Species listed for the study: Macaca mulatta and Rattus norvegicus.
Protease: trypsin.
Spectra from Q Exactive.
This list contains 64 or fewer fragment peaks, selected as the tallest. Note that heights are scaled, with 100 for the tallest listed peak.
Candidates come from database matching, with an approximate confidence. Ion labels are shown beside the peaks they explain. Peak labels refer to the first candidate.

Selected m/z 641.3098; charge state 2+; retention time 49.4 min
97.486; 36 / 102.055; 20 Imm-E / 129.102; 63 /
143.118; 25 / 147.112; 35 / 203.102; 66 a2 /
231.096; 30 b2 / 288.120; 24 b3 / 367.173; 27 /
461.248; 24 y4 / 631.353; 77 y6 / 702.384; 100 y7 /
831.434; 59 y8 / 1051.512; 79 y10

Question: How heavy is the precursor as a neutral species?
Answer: Using (m/z − 1.00728) × 2, the mass is 1280.605 Da.

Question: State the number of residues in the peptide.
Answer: It contains 12 residues.

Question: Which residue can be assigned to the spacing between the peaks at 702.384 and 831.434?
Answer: The observed gap, 129.050, agrees with the residue mass of glutamate (E), 129.043.

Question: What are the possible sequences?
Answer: TEGYEAGLASQR
Conf.: 0.99

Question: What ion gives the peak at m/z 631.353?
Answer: The annotation at m/z 631.353 is y6, which stands for the last 6 residues (GLASQR), charge 1+.

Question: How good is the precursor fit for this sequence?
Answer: Theory gives m/z 641.3071; the error is then +4.2 ppm.

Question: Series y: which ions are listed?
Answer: y4, y6, y7, y8 and y10.